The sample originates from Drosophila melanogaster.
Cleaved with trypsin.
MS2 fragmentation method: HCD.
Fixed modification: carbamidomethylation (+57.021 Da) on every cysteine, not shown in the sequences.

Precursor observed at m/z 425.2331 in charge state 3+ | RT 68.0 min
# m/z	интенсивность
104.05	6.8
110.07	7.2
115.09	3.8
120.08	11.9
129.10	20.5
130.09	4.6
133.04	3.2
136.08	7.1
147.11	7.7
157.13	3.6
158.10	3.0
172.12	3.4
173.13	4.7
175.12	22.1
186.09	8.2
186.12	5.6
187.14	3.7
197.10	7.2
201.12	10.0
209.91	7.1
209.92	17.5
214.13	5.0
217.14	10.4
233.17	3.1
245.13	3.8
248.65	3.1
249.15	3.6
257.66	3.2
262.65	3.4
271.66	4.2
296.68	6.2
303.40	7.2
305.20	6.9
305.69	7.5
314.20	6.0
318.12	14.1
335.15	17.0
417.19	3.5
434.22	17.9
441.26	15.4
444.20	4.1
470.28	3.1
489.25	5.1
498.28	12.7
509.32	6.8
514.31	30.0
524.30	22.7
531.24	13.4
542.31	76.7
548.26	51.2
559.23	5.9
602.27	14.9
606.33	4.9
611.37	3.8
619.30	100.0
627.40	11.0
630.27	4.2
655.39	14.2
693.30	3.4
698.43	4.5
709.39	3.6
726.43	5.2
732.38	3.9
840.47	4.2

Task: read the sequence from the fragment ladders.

Precursor at m/z 425.2331 and 3+, hence neutral mass 1272.677 Da.

y series, read from the C-terminus, starting from water plus a proton (19.018):
y1 175.12: +156.10 = R
y2 335.15: +160.03 = C(+57.02)
y3 434.22: +99.07 = V
y4 548.26: +114.04 = N
y5 619.30: +71.04 = A
y6 732.38: +113.08 = L/I
Step from the last y ion to MH+: 541.30 = an open gap

The b series goes from the N-terminus, and its starting value is a proton (1.007):
b2 214.13: +213.12 = a gap (could be G + R, or N + V, in either order)
b4 441.26: +227.13 = a gap (could be A + R, or L/I + N, or Q + V, in either order)
b5 542.31: +101.05 = T
b6 655.39: +113.08 = L/I
b7 726.43: +71.04 = A
b8 840.47: +114.04 = N
Mass difference, last b ion to MH+ minus H2O: 415.20 = an open gap

The steps fix [213.12][227.13]TLANVCR, where a mass stands for residues that they leave open. Read L as L or I.

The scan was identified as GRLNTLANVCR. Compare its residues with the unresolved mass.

213.12: GR, 213.123 by calculation
227.13: LN, 227.127 by calculation
The whole peptide comes to 1272.672 Da, against 1272.677 measured.

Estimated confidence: 0.99
Fragment assignments:
133.04: immonium C(cam)
175.12: y1
186.09: internal AN
197.10: b2-NH3
214.13: b2
262.65: b5-H2O^2
271.66: b5^2
318.12: y2-NH3
335.15: y2
417.19: y3-NH3
434.22: y3
441.26: b4
514.31: a5
524.30: b5-H2O
531.24: y4-NH3
542.31: b5
548.26: y4
602.27: y5-NH3
619.30: y5
627.40: a6
655.39: b6
698.43: a7
726.43: b7
732.38: y6
840.47: b8